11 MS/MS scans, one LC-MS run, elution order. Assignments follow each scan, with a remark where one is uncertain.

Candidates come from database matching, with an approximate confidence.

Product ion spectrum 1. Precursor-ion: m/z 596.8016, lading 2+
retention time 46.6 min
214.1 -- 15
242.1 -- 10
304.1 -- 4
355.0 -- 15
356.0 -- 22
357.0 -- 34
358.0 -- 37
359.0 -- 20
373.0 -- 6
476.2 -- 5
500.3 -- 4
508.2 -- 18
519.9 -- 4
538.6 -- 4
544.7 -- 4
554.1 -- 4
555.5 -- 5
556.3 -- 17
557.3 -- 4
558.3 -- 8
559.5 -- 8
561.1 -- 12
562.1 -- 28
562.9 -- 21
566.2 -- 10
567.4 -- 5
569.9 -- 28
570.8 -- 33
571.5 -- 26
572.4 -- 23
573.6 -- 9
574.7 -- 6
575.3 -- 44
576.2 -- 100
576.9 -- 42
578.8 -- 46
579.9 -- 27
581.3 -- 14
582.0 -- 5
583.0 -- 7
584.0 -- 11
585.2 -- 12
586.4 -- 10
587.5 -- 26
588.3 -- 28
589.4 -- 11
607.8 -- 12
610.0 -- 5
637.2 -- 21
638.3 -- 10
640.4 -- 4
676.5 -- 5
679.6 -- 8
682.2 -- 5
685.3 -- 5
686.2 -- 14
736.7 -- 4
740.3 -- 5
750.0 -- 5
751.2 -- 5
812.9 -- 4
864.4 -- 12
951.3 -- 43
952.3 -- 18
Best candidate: (cam)-ALSNIEGFER
Assignment confidence: 0.50
Precursor neutral mass: 1191.589 Da
Assigned peaks: y2+ at 304.1, y4+ at 508.2, y5+ at 637.2, y7+ at 864.4, y8+ at 951.3, y8++ at 476.2, b2+ at 242.1, b5+ at 556.3, b6+ at 685.3, a2+ at 214.1, b5+ isotope at 557.3, y5+ isotope at 638.3, y8+ isotope at 952.3

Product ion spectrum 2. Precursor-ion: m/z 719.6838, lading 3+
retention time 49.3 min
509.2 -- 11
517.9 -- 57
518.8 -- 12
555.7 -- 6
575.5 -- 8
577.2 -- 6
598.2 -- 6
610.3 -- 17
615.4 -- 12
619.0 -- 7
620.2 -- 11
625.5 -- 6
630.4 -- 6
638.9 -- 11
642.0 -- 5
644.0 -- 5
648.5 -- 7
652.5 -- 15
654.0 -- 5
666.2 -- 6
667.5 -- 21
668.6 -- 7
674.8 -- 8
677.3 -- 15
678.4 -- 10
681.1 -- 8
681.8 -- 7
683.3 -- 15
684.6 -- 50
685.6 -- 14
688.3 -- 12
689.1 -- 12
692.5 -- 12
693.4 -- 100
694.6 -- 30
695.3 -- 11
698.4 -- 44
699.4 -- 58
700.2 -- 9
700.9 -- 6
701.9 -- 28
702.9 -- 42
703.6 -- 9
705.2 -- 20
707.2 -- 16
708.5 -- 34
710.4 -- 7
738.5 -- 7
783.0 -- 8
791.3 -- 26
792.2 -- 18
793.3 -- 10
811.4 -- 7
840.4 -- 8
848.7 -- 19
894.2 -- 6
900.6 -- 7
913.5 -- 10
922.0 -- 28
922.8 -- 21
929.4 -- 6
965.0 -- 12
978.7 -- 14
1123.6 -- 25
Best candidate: NSLFDFQRN(deam)NKDSNSLTR
Assignment confidence: 0.55
Competing matches: NSLFDFQ(deam)RNNKDSNSLTR, 0.25; NSLFDFQRNN(deam)KDSNSLTR, 0.15
Positional isomers that this scan does not fully resolve.
Precursor neutral mass: 2156.030 Da
Assigned peaks (first sequence): y6+ at 677.3, y9++ at 517.9, y10++ at 575.5, y13++ at 791.3, y14++ at 848.7, y15++ at 922.0, y16++ at 978.7, b5+ at 577.2, b9+ at 1123.6, b11++ at 683.3, b6-NH3+ at 707.2, b10-H2O++ at 610.3

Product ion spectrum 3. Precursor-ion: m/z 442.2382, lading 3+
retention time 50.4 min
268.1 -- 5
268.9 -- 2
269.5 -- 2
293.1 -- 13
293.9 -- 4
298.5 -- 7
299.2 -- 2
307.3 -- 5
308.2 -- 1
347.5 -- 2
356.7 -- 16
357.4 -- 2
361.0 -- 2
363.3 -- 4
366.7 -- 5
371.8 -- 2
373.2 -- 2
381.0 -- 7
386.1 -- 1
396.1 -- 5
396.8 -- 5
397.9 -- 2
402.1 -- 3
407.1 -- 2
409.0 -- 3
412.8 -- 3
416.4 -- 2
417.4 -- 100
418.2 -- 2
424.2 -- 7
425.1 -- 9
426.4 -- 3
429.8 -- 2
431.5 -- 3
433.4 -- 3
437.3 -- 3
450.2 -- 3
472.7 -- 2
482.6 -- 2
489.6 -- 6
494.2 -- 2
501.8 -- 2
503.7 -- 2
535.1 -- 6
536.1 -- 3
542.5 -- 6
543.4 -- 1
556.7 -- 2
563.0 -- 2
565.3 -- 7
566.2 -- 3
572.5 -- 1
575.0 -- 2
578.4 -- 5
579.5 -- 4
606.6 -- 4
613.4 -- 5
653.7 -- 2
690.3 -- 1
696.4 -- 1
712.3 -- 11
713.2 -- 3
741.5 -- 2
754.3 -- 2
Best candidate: (cam)-LKNSLFDFQR
Assignment confidence: 0.25
Competing matches: LK(cam)NSLFDFQR, 0.10
Positional isomers that this scan does not fully resolve.
Precursor neutral mass: 1323.693 Da
Assigned peaks (first sequence): y3+ at 450.2, y4+ at 565.3, y5+ at 712.3, y5++ at 356.7, b2+ at 299.2, b5+ at 613.4, y4+ isotope at 566.2, y5+ isotope at 713.2

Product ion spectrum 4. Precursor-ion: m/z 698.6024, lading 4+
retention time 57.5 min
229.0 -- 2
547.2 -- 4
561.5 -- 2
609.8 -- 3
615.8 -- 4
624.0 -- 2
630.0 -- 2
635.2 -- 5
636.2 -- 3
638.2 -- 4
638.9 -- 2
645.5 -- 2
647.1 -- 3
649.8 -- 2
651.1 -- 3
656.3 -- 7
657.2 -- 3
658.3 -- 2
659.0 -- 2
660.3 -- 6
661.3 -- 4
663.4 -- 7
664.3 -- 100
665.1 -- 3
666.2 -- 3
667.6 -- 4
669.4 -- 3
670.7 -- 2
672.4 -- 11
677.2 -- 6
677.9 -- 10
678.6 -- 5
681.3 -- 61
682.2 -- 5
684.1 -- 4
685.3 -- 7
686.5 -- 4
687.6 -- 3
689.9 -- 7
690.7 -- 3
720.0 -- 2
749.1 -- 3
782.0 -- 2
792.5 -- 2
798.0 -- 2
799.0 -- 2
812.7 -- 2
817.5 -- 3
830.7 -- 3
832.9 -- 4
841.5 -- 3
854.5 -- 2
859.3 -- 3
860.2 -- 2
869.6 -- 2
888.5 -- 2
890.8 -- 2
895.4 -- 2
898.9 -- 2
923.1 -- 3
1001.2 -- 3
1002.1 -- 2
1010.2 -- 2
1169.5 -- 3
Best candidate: (cam)-KQAQVKENENVINEYSSILEDQR
Assignment confidence: 0.25
Precursor neutral mass: 2790.380 Da
Assigned peaks: y4+ at 547.2, y5+ at 660.3, b11++ at 663.4, b12++ at 720.0, b15++ at 923.1, y5+ isotope at 661.3

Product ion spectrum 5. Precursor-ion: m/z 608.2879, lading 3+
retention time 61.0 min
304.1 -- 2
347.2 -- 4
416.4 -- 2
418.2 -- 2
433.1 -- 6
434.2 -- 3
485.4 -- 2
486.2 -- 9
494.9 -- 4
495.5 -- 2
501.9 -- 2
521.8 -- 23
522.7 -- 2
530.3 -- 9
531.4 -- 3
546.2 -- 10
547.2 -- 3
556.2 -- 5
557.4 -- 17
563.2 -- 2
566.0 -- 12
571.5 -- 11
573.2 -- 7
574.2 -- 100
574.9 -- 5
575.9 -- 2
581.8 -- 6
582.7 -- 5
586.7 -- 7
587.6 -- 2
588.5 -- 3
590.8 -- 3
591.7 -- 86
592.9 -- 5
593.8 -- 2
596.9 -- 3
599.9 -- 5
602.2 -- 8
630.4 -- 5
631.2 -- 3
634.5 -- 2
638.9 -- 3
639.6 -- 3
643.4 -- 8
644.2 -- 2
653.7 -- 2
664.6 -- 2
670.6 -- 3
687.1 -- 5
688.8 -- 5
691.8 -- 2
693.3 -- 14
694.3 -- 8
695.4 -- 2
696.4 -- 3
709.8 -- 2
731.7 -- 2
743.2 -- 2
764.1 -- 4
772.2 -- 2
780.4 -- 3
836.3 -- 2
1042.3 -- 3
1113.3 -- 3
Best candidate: (cam)-QQDHFFQAAFLEER
Assignment confidence: 0.55
Competing matches: QQDH(cam)FFQAAFLEER, 0.10
Positional isomers that this scan does not fully resolve.
Precursor neutral mass: 1821.842 Da
Assigned peaks (first sequence): y3+ at 433.1, y4+ at 546.2, y5+ at 693.3, y7++ at 418.2, b7++ at 494.9, b8++ at 530.3, b9++ or b4+ at 566.0, precursor-H2O+++ at 602.2, y4+ isotope at 547.2, y5+ isotope at 694.3

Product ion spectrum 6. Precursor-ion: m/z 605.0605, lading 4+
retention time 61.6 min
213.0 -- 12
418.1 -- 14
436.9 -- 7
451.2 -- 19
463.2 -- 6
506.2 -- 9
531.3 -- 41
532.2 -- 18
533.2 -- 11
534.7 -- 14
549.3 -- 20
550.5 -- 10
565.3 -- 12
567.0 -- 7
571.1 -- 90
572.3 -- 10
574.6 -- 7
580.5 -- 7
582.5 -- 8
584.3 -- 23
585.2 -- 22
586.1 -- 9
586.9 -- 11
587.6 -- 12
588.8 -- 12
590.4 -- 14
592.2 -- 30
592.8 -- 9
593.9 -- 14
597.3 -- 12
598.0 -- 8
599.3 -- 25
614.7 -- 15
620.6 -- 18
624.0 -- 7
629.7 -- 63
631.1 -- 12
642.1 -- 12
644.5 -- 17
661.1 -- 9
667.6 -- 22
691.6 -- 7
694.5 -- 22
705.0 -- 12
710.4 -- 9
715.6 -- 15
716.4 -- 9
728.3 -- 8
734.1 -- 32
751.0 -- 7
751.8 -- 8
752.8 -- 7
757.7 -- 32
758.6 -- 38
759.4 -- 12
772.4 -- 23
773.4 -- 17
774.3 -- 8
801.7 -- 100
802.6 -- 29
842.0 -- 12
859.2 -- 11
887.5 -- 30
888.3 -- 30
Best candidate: (cam)-AKPKEADESLNFEEQILEAAK
Assignment confidence: 0.50
Competing matches: AKPKEADE(cam)SLNFEEQILEAAK, 0.05; AKPKE(cam)ADESLNFEEQILEAAK, 0.05
Positional isomers that this scan does not fully resolve.
Precursor neutral mass: 2416.213 Da
Assigned peaks (first sequence): y4+ at 418.1, y5+ at 531.3, y6+ at 644.5, y7+ at 772.4, b13++ at 758.6, b15++ at 887.5, b16+++ at 629.7, b19+++ at 734.1, y10-H2O++ at 580.5, y5+ isotope at 532.2

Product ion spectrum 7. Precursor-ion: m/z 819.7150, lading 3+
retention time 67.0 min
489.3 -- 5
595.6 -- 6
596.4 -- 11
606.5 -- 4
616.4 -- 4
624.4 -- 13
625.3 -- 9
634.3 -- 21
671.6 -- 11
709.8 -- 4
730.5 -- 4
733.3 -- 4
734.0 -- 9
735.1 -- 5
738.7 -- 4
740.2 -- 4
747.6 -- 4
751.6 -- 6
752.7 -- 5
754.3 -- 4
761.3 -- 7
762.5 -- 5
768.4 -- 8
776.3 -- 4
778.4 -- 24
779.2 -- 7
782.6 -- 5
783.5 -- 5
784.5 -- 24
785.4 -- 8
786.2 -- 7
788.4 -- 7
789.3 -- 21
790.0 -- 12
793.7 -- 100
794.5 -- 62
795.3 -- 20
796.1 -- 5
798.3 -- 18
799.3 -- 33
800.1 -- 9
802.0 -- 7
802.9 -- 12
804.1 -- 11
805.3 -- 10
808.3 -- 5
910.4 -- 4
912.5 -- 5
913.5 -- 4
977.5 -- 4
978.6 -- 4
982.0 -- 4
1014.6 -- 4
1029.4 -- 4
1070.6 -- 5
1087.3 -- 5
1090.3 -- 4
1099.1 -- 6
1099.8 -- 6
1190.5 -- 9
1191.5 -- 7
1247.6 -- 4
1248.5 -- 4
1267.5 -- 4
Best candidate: no reliable match
Precursor neutral mass: 2456.123 Da

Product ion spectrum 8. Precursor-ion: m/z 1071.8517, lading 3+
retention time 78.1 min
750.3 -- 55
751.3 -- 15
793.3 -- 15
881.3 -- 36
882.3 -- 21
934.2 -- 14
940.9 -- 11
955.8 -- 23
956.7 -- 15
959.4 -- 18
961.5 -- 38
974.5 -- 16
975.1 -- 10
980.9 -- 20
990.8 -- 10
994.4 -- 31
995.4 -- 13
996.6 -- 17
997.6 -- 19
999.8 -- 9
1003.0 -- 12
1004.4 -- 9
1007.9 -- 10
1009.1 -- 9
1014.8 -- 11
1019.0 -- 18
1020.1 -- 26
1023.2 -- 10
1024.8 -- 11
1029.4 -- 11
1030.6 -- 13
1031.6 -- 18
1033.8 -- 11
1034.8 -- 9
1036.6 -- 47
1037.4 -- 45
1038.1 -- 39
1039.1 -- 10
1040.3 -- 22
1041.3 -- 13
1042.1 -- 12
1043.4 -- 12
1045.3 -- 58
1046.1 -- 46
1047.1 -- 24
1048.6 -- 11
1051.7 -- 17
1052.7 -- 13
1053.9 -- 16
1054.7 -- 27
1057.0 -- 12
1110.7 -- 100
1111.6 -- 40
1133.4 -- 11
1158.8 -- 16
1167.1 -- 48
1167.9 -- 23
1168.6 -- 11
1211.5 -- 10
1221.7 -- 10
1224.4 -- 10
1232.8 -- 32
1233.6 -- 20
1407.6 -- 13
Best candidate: (cam)-VVLHDGDPNEPVSDYINANIIMPEFETK
Assignment confidence: 0.30
Competing matches: VVLH(cam)DGDPNEPVSDYINANIIMPEFETK, 0.05
Positional isomers that this scan does not fully resolve.
Precursor neutral mass: 3212.533 Da
Assigned peaks (first sequence): y6+ at 750.3, y7+ at 881.3, y8+ at 994.4, y10+ at 1221.7, b7+ at 793.3, b9+ at 1004.4, b10+ at 1133.4, b17++ at 961.5, b19++ at 1053.9, b20++ at 1110.7, b21++ at 1167.1, b22++ at 1232.8, y6+ isotope at 751.3, y7+ isotope at 882.3, y8+ isotope at 995.4

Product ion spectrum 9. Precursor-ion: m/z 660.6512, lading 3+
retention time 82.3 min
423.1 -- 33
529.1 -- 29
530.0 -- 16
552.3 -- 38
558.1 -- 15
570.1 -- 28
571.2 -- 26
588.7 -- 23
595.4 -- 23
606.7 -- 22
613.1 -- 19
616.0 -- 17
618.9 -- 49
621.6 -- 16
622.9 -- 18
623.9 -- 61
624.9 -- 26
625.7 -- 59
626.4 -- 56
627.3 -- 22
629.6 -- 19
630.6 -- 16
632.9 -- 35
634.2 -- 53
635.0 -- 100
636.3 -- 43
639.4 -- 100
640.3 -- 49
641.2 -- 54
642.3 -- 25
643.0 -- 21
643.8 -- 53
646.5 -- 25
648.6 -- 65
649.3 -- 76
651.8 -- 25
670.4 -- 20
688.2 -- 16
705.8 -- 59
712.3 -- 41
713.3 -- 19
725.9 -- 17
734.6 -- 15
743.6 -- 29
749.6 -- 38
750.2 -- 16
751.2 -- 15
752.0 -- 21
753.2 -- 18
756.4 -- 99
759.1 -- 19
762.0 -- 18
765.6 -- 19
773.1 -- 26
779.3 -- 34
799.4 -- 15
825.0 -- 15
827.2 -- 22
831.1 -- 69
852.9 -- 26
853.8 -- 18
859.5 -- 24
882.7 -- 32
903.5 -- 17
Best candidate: (cam)-DRTVPFC(cam)STFAAFFTR
Assignment confidence: 0.55
Competing matches: D(cam)RTVPFC(cam)STFAAFFTR, 0.05
Positional isomers that this scan does not fully resolve.
Precursor neutral mass: 1978.932 Da
Assigned peaks (first sequence): y3+ at 423.1, y5+ at 641.2, y6+ at 712.3, y7+ at 859.5, b4+ at 529.1, b10++ at 635.0, b11++ at 670.4, b12++ at 705.8, b13++ at 779.3, b14++ at 852.9, b15++ at 903.5, y5+ isotope at 642.3, y6+ isotope at 713.3

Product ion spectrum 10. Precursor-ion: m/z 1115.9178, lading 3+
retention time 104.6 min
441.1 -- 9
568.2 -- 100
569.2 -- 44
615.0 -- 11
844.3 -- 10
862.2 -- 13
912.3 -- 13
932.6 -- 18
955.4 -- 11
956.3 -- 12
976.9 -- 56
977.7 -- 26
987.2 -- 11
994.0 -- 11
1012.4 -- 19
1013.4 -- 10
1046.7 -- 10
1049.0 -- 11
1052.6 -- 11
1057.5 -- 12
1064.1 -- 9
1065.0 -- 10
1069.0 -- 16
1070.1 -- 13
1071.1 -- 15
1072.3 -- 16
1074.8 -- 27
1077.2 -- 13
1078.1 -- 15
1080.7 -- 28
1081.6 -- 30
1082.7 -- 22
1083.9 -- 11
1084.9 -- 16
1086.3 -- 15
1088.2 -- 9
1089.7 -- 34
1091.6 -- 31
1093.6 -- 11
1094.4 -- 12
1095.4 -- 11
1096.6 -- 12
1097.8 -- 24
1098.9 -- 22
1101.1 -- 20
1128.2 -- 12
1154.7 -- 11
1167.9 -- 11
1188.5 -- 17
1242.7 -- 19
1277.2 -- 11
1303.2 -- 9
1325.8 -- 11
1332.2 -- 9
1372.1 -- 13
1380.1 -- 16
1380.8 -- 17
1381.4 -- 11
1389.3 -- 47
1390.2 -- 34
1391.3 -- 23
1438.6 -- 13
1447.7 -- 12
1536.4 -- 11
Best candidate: STLITDGSSPINLFN(deam)TAFGLLGLGSDGQPPVQK
Assignment confidence: 0.25
Competing matches: STLITDGSSPIN(deam)LFNTAFGLLGLGSDGQPPVQK, 0.20; STLITDGSSPINLFNTAFGLLGLGSDGQPPVQK with an M+1 precursor, 0.10
Precursor neutral mass: 3344.732 Da
Assigned peaks (first sequence): y5+ at 568.2, y9+ at 955.4, y10+ at 1012.4, y21++ at 1080.7, y24++ at 1242.7, b9+ at 862.2, b23++ at 1167.9, b27++ at 1325.8, b28++ at 1389.3, b29++ at 1438.6, b31++ at 1536.4, y15-H2O+ at 1447.7, b9-H2O+ at 844.3, b28-H2O++ at 1380.8, y5+ isotope at 569.2, y10+ isotope at 1013.4

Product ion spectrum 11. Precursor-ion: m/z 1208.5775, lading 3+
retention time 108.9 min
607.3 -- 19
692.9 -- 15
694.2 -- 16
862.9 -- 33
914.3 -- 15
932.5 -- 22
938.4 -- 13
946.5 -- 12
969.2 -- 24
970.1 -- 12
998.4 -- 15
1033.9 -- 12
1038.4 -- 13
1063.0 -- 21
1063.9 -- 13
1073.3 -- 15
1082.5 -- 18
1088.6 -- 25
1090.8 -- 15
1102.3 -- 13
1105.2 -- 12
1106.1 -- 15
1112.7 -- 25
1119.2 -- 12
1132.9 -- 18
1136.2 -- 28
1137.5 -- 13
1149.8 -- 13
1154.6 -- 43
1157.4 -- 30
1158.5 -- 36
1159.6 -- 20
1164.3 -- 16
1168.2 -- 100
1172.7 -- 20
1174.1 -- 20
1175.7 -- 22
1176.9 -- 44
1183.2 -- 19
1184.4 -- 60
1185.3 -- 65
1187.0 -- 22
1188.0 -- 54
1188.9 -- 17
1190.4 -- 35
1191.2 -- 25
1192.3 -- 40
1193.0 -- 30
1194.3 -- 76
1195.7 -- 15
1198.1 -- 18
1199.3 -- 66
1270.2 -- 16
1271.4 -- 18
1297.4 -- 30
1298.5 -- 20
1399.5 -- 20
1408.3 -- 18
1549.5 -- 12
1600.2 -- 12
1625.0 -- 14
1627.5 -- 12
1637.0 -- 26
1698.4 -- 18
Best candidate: IIDLEEAEDEIEDIQQEITVLSQC(cam)DSPYVTK with an M+1 precursor
Assignment confidence: 0.65
Precursor neutral mass: 3622.711 Da (M+1 peak)
Assigned peaks: y5+ at 607.3, y6+ at 694.2, y8+ at 969.2, y10+ at 1184.4, y11+ at 1297.4, y17++ at 998.4, y19++ at 1112.7, y20++ at 1176.9, b10+ at 1157.4, b12+ at 1399.5, b14+ at 1627.5, b20-H2O++ at 1154.6, y8+ isotope at 970.1, y11+ isotope at 1298.5

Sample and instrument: The peptides come from proteins digested with trypsin. For these spectra the fragmentation method was CID. Fragment masses are of low resolution, good to about 0.5 m/z.